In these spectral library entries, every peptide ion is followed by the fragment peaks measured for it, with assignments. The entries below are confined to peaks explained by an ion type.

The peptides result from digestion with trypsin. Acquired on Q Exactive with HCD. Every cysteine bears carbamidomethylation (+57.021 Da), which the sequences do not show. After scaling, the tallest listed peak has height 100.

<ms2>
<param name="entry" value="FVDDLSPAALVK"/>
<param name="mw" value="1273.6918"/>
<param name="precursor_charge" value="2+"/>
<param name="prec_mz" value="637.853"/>
<mz_values>120.081 129.102 147.113 173.128 201.123 219.149 247.144 477.197 598.392 685.425 798.511 913.535 1028.562</mz_values>
<intensity_values>100 22 17 100 45 92 25 9 20 28 10 14 55</intensity_values>
<ann>"Imm-F" "y1-18" "y1" "int(LS-28)" "int(LS)" "a2" "b2" "b4" "y6" "y7" "y8" "y9" "y10"</ann>
</ms2>
Probability correct: 0.99

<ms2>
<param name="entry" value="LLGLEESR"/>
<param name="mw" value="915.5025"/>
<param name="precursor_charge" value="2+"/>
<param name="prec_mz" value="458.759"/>
<mz_values>84.045 86.097 143.118 171.112 175.119 199.180 227.175 262.150 284.197 520.234 690.340 803.428</mz_values>
<intensity_values>3 100 6 4 8 26 11 3 8 4 28 3</intensity_values>
<ann>"Imm-E-18" "Imm-L/I" "int(LG-28)" "int(LG)" "y1" "a2" "b2" "y2" "b3" "y4" "y6" "y7"</ann>
</ms2>
Probability correct: 0.99

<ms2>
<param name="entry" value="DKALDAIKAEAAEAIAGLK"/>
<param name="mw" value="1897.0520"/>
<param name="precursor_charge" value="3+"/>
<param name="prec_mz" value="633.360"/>
<mz_values>147.113 201.087 226.118 244.129 297.155 300.154 315.165 317.218 371.192 388.255 428.252 543.280 572.375 586.338 595.013 678.400 699.370 701.418 727.398 735.911 772.456 792.455 827.971 843.492 972.535 1043.572 1171.667</mz_values>
<intensity_values>17 14 61 34 21 18 35 14 27 23 16 18 26 31 17 18 14 27 36 38 43 55 100 50 35 58 19</intensity_values>
<ann>"y1" "int(AE)" "b2-18" "b2" "b3-18" "int(ALD)" "b3" "y3" "int(ALDA)" "y4" "b4" "b5" "y6" "y12^2+" "y18^3+" "y14^2+" "b14^2+" "y7" "b7" "y15^2+" "y8" "y16^2+" "y17^2+" "y9" "y10" "y11" "y12"</ann>
</ms2>
Probability correct: 0.99